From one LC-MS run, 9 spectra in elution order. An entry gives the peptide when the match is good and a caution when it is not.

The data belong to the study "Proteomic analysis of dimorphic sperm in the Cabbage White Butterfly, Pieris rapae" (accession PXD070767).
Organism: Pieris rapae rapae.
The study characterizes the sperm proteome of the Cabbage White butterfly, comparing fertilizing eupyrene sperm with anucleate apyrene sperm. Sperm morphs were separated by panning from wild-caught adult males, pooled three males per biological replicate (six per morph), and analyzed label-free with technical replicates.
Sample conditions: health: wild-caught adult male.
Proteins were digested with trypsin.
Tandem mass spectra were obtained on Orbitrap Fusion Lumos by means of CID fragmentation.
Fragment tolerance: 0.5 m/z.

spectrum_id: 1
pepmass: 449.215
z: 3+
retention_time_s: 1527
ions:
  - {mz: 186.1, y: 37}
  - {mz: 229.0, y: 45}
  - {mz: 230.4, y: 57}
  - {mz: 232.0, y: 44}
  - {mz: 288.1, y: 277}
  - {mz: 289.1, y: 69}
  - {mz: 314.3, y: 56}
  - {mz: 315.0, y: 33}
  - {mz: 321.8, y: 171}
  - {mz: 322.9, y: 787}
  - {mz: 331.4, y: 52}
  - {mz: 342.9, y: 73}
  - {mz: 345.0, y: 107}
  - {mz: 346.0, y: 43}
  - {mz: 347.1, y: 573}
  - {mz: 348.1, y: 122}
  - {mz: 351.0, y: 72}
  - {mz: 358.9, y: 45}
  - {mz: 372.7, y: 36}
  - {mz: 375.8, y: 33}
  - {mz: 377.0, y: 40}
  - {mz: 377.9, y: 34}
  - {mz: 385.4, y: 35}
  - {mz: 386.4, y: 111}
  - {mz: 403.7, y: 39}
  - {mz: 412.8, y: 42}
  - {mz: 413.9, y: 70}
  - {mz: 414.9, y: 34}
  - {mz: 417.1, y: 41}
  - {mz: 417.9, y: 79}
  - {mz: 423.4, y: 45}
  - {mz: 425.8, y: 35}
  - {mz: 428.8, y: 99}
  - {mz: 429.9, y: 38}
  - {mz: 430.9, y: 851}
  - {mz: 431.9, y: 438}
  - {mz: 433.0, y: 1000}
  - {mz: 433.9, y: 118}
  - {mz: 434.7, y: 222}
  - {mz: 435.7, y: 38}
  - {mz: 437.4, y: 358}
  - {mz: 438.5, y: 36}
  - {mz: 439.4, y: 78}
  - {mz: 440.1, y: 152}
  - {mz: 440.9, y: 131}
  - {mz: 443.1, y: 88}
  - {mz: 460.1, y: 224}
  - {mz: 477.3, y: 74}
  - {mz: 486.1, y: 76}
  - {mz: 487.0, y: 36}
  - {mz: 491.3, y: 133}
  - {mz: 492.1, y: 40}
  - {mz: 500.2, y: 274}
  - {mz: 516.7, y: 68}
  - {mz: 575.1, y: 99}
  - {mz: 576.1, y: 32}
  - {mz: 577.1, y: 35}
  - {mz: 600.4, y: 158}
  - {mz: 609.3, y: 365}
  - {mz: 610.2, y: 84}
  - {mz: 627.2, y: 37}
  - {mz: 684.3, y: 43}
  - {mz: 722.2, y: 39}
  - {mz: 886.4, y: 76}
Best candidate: GAGKPTDGSDIN(deam)GR (98%)
Modifications: deamidation on N12; Intensity explained: 31%; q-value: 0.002; Measured neutral mass: 1344.623 Da
Assignments: 186.1 [b3], 232.0 [y2], 288.1 [y5 2+], 347.1 [y3], 386.4 [b9 2+], 434.7 [b10-H2O 2+], 460.1 [y4], 491.3 [b11-H2O 2+], 500.2 [b11 2+], 516.7 [y10 2+], 575.1 [y5], 576.1 [y5 isotope], 600.4 [y12-H2O 2+], 609.3 [y12 2+], 627.2 [b7], 684.3 [b8], 886.4 [b10]

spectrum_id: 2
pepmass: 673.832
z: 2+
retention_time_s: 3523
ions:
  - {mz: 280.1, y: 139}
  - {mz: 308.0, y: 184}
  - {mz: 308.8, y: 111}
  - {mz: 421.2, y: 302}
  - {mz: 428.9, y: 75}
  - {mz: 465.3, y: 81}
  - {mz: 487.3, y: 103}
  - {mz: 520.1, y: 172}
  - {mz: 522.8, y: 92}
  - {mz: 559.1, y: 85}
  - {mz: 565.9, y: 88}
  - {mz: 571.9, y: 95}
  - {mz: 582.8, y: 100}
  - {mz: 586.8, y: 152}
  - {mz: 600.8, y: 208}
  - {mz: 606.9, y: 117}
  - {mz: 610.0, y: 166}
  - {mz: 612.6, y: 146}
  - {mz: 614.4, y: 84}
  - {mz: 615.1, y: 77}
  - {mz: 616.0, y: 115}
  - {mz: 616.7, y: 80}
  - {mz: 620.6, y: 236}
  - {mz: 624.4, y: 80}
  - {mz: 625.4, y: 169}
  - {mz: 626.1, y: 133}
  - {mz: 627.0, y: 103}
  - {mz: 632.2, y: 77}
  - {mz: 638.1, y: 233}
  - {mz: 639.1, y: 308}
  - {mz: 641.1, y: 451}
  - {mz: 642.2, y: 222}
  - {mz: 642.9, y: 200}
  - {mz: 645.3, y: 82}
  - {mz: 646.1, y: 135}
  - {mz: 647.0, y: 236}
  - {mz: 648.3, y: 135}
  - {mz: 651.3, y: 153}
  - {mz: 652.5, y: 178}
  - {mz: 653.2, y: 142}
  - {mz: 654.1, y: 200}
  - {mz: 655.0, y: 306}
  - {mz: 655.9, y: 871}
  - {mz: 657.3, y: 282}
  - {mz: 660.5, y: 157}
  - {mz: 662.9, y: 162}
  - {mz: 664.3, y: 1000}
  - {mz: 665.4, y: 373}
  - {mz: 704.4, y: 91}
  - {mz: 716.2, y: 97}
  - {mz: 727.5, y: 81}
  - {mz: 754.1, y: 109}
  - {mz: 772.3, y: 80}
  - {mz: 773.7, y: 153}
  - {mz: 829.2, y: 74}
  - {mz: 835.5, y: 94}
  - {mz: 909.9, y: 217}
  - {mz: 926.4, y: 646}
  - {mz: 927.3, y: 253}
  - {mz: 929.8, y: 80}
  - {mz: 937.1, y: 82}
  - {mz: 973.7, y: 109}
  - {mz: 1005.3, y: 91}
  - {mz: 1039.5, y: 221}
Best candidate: unidentified
Measured neutral mass: 1345.649 Da

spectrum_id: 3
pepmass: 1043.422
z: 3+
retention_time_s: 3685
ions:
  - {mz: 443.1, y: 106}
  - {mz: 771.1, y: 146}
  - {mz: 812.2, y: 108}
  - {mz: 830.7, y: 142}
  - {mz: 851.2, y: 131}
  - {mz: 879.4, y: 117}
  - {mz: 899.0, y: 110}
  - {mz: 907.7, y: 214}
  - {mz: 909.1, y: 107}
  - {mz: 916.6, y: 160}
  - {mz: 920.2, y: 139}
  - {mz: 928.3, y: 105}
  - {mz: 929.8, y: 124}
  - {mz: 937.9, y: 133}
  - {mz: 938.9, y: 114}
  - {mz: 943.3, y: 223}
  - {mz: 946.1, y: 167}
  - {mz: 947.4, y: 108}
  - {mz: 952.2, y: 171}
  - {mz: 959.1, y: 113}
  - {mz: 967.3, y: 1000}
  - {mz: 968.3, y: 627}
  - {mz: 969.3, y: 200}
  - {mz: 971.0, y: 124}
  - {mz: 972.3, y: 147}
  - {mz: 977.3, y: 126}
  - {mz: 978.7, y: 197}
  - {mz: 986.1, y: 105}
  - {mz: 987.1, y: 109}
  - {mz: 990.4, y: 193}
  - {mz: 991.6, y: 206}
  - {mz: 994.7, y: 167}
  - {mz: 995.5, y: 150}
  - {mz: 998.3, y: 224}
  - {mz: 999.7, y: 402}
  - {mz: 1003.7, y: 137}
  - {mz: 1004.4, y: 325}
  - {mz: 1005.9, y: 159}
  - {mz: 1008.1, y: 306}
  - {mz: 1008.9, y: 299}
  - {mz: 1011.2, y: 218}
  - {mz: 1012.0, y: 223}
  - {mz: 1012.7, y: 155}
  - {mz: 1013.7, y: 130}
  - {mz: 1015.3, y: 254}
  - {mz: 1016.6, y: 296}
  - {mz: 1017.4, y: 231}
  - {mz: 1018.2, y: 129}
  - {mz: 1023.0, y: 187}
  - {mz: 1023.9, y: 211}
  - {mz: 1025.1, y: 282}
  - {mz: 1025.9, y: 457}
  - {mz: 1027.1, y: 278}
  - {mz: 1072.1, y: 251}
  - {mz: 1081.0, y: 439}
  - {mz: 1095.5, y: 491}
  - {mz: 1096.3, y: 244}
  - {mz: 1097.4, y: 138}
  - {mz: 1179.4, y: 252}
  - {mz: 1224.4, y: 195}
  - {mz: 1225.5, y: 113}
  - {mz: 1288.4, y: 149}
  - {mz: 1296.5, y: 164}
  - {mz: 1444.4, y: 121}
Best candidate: SEKPEDEDDEDLDDEAAEGAPVEEHDEL isolated at M+1 (90%)
Modifications: none; Intensity explained: 32%; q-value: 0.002; Measured neutral mass: 3127.244 Da (M+1 peak)
Assignments: 771.1 [y6], 920.2 [y17 2+], 952.2 [b17 2+], 967.3 [y8], 968.3 [y8 isotope], 977.3 [y18 2+], 999.7 [b27 3+], 1072.1 [b20-H2O 2+], 1081.0 [b20 2+], 1095.5 [y10], 1096.3 [y10 isotope], 1224.4 [y11], 1225.5 [y11 isotope]

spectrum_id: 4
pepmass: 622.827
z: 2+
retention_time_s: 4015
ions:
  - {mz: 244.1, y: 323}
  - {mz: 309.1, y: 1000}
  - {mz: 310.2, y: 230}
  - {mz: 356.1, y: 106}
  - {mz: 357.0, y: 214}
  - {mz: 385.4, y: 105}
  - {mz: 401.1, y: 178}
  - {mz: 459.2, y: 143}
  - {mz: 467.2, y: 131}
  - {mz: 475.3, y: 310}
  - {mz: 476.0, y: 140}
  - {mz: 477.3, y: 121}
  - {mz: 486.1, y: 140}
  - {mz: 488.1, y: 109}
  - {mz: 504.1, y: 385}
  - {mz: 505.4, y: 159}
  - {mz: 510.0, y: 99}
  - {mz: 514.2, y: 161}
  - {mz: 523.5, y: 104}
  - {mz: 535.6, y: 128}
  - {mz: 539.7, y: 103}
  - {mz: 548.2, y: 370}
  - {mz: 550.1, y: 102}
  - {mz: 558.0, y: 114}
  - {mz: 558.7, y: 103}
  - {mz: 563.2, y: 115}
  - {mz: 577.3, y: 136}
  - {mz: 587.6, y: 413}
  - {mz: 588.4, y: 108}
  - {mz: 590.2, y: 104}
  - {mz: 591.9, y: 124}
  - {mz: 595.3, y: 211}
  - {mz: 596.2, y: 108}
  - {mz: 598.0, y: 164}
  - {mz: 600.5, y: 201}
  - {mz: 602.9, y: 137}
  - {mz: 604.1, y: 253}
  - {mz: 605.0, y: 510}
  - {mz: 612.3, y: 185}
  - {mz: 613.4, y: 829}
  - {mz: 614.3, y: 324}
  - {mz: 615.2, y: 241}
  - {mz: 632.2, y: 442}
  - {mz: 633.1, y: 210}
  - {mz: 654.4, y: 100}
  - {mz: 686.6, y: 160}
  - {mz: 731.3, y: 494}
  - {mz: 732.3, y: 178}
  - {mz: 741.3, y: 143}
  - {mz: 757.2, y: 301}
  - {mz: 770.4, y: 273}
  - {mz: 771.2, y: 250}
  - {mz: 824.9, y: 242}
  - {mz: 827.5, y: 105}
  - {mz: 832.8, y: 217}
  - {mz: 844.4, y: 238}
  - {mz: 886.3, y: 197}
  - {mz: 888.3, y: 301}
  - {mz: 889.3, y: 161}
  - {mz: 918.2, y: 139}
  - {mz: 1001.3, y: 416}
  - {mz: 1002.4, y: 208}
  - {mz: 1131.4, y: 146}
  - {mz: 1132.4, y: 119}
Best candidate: LGN(deam)DLVQSIER (95%)
Modifications: deamidation on N3; Intensity explained: 20%; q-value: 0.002; Measured neutral mass: 1243.639 Da
Assignments: 401.1 [b4], 504.1 [y4], 514.2 [b5], 595.3 [b6-H2O], 632.2 [y5], 633.1 [y5 isotope], 731.3 [y6], 732.3 [y6 isotope], 741.3 [b7], 844.4 [y7], 1131.4 [y10], 1132.4 [y10 isotope]

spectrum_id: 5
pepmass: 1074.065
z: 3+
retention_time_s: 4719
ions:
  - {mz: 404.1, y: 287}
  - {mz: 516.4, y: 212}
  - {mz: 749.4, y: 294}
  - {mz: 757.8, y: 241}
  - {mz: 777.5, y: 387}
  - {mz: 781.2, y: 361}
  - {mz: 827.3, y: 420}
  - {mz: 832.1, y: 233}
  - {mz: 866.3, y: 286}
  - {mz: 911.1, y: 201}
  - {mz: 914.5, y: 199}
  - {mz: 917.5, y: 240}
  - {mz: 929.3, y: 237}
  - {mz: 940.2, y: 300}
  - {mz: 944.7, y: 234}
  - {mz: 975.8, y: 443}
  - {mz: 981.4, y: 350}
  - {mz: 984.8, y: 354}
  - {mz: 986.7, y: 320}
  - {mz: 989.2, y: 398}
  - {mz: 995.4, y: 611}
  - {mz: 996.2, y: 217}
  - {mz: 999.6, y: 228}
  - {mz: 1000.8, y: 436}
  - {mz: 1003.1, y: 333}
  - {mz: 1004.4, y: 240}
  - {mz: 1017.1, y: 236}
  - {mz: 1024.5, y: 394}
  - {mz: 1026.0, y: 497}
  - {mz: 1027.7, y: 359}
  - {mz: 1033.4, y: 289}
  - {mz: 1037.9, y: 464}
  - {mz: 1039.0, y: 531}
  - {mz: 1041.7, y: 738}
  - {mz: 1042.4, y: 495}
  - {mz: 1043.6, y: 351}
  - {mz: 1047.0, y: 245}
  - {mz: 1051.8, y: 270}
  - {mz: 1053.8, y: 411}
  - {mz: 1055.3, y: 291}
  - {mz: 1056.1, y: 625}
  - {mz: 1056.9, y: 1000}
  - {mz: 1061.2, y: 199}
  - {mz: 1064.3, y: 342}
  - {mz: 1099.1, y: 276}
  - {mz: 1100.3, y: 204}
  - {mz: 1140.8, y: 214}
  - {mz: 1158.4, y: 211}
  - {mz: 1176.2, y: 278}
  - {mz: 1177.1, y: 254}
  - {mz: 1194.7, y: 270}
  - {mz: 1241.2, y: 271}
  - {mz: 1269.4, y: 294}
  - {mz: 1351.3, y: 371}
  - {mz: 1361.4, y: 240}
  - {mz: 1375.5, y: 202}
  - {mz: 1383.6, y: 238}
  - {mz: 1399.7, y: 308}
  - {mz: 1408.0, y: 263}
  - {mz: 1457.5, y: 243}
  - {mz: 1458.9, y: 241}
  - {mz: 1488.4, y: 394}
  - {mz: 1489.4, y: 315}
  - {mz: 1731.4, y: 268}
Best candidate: GGVAGSYFSC(cam)GDGC(cam)IGGC(cam)TSGLC(cam)ASC(cam)C(cam)GPAC(cam)G isolated at M+1 (90%)
Modifications: carbamidomethylation on C10, carbamidomethylation on C14, carbamidomethylation on C18, carbamidomethylation on C23, carbamidomethylation on C26, carbamidomethylation on C27 and carbamidomethylation on C31; Intensity explained: 23%; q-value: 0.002; Measured neutral mass: 3219.173 Da (M+1 peak)
Assignments: 404.1 [y4], 781.2 [y7], 975.8 [b20 2+], 986.7 [b10], 995.4 [b21-H2O 2+], 1004.4 [b21 2+], 1061.2 [b22 2+], 1140.8 [b23 2+], 1158.4 [b12], 1269.4 [y12], 1375.5 [b14], 1399.7 [b28-H2O 2+], 1457.5 [y14], 1488.4 [b15], 1489.4 [b15 isotope], 1731.4 [y17]

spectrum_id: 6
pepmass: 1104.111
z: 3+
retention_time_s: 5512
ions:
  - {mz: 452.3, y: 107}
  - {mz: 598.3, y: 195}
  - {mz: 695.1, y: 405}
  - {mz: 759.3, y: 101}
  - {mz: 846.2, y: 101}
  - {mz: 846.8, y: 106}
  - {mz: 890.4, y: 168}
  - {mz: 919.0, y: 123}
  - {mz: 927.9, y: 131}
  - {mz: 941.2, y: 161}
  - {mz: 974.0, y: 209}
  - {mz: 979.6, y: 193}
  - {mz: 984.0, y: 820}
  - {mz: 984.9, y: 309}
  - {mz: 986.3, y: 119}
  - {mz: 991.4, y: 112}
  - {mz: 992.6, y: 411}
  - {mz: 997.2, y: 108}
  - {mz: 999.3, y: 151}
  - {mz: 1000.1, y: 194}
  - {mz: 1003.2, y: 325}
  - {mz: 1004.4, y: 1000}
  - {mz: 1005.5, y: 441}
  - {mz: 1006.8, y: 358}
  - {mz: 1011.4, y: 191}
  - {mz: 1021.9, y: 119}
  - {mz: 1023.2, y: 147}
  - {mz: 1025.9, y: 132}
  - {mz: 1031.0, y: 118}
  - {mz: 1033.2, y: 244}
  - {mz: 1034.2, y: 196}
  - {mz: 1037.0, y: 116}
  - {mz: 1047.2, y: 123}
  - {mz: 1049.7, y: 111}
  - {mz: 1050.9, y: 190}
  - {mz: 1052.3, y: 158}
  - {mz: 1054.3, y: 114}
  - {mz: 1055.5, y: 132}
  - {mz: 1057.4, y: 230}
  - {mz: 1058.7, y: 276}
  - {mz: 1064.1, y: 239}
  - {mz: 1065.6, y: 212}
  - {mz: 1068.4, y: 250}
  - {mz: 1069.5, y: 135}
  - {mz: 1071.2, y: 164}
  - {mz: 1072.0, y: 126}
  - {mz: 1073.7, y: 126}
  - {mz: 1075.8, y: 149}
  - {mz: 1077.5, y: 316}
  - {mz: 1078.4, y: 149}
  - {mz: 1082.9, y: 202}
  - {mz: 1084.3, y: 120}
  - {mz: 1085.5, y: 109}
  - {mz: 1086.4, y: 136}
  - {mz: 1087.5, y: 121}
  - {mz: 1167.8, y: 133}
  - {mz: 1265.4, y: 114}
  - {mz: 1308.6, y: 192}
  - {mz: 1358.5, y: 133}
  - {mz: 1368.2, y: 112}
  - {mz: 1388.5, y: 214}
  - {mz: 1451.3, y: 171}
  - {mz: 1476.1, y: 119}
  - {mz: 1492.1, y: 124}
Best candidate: TYNVDGSC(cam)EAGN(deam)WYSSEPC(cam)QIC(cam)YC(cam)IFK isolated at M+1 (35%); TYN(deam)VDGSC(cam)EAGNWYSSEPC(cam)QIC(cam)YC(cam)IFK isolated at M+1 (25%)
Measured neutral mass: 3309.311 Da (M+1 peak)
Assignments, assuming the first: 695.1 [y10 2+], 846.8 [y13 2+], 890.4 [y6], 927.9 [y14 2+], 986.3 [y7-NH3], 1003.2 [y7], 1388.5 [y10]

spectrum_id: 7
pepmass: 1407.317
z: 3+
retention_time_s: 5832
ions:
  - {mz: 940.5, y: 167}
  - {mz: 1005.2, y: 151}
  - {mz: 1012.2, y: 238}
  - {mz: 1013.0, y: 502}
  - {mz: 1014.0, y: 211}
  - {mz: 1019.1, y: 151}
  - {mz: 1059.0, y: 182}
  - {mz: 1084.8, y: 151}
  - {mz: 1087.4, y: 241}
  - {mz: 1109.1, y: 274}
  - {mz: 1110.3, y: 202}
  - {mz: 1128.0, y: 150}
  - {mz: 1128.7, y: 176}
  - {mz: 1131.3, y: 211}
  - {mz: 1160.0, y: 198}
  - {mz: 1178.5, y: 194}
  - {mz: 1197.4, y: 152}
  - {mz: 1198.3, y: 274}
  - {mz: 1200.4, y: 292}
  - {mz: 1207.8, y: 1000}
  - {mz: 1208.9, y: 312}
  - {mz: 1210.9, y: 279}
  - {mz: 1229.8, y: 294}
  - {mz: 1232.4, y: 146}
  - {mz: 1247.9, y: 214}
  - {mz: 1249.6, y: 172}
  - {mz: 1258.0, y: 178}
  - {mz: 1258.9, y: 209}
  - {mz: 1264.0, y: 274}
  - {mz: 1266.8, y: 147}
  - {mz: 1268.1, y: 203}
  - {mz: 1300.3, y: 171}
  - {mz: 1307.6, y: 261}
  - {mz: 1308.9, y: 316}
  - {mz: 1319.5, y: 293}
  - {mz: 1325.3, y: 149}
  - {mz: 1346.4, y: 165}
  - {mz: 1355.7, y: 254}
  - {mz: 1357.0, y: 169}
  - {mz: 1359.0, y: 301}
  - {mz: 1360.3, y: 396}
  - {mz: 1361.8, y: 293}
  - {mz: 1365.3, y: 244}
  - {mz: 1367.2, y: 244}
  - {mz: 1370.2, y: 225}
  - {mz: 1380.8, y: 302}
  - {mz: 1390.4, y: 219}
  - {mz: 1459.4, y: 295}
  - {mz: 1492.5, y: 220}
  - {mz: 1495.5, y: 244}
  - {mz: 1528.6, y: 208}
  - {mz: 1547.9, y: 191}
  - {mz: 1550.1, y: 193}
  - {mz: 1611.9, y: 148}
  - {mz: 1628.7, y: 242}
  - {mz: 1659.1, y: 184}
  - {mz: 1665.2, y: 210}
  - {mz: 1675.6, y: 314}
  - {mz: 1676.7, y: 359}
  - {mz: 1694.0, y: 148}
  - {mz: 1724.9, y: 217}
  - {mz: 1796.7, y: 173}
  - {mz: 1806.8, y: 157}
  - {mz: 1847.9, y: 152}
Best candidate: none found
Measured neutral mass: 4218.929 Da

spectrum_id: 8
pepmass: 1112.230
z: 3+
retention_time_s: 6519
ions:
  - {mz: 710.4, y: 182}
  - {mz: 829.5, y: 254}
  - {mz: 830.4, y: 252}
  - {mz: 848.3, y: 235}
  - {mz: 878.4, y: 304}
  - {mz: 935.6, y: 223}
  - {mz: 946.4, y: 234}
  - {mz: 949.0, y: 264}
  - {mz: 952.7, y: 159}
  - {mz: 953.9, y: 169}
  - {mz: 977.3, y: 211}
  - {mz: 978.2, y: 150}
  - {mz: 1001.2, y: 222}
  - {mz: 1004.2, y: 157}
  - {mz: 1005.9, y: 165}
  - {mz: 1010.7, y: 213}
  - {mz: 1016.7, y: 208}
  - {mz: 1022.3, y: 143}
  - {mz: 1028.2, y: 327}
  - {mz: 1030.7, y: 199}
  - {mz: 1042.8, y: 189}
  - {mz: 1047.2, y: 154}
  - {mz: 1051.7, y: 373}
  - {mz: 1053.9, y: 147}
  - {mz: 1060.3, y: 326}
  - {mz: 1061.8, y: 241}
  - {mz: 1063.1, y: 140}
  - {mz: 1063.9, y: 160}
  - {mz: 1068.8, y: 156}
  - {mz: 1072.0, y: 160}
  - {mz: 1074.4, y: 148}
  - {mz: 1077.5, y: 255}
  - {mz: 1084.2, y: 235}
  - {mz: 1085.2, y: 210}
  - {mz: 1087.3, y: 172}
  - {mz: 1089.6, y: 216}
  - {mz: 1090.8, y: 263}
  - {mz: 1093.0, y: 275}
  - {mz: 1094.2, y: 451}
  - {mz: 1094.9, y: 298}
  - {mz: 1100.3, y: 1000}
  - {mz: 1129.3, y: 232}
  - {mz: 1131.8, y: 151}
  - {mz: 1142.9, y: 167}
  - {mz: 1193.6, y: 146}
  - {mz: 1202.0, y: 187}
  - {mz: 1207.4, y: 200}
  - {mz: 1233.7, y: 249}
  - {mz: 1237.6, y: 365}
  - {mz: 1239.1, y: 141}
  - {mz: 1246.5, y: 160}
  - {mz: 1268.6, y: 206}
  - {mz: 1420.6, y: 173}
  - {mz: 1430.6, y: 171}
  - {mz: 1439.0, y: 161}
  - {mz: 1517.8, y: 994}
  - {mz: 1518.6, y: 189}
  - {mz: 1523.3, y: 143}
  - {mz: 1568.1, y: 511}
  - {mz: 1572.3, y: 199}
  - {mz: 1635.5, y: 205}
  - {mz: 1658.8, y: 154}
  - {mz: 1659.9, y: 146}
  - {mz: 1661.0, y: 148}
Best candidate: not identified
Measured neutral mass: 3333.668 Da

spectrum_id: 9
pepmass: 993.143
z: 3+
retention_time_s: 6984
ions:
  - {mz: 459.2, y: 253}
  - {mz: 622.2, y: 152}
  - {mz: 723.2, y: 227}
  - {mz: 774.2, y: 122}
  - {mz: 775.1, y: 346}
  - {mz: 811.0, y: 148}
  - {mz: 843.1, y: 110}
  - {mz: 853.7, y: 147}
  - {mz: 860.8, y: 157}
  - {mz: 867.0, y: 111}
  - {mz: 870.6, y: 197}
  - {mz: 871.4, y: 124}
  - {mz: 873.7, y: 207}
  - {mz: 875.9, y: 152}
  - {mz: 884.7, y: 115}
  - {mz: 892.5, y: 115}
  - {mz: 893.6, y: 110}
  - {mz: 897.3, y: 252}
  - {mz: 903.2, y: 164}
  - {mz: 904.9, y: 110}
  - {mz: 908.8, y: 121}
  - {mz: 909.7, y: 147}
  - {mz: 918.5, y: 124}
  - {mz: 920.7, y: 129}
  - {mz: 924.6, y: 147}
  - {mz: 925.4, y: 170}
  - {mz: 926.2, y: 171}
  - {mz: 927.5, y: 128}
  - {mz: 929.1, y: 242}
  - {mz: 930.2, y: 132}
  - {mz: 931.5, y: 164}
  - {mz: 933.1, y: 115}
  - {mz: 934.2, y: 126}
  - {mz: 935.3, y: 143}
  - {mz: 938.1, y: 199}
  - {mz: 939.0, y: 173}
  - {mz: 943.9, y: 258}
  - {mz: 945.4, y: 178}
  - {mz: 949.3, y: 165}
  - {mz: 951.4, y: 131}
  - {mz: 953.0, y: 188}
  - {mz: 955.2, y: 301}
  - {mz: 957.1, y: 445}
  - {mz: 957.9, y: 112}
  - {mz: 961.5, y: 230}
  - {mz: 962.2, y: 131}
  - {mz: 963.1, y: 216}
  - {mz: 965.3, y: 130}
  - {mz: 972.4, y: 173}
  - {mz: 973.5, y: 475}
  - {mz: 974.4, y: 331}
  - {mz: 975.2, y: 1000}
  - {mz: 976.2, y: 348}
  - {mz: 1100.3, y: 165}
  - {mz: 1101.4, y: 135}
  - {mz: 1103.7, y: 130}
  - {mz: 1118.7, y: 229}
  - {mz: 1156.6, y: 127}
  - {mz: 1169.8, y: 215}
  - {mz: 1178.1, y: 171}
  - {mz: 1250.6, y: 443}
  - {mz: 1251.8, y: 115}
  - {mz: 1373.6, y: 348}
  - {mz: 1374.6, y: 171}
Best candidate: M(ox)NSTLFSFVLFGEGWSEGTDITSPPNK (55%)
Measured neutral mass: 2976.407 Da
Assignments: 774.2 [b14 2+], 867.0 [b15 2+], 972.4 [y9], 975.2 [b17 2+], 1156.6 [b10]